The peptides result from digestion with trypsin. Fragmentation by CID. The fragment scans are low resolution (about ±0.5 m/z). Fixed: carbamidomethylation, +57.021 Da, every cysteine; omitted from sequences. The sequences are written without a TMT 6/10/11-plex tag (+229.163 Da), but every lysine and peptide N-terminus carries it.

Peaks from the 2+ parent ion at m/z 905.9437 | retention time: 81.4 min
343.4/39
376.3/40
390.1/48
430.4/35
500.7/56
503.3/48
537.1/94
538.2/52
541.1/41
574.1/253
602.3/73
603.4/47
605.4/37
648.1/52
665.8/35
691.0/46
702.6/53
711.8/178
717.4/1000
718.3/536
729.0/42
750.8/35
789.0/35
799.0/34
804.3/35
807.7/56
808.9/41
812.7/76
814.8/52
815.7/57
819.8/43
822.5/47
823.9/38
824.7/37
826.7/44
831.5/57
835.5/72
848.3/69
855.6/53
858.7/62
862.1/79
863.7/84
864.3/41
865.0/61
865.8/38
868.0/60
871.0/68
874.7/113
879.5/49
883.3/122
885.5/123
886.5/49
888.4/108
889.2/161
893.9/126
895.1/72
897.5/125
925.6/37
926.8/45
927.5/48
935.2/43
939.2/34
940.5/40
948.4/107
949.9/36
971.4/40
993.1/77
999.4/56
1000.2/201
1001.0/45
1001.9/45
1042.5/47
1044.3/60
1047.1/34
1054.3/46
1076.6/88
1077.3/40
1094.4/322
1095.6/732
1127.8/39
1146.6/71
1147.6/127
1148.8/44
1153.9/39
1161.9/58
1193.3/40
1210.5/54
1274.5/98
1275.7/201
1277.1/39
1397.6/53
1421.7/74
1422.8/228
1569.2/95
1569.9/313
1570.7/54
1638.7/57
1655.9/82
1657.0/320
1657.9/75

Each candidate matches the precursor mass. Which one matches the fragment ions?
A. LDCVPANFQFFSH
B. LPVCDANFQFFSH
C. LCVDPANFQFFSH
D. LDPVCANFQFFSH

It's C: LCVDPANFQFFSH.

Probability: 99%
Labelled peaks: 343.4 b1, 390.1 y3, 503.3 b2, 537.1 y4, 574.1 a3, 602.3 b3, 717.4 b4, 718.3 b4 iso1, 885.5 b6, 886.5 b6 iso1, 999.4 b7, 1076.6 y9-H2O, 1094.4 y9, 1146.6 b8, 1274.5 b9, 1421.7 b10, 1638.7 b12-NH3, 1655.9 b12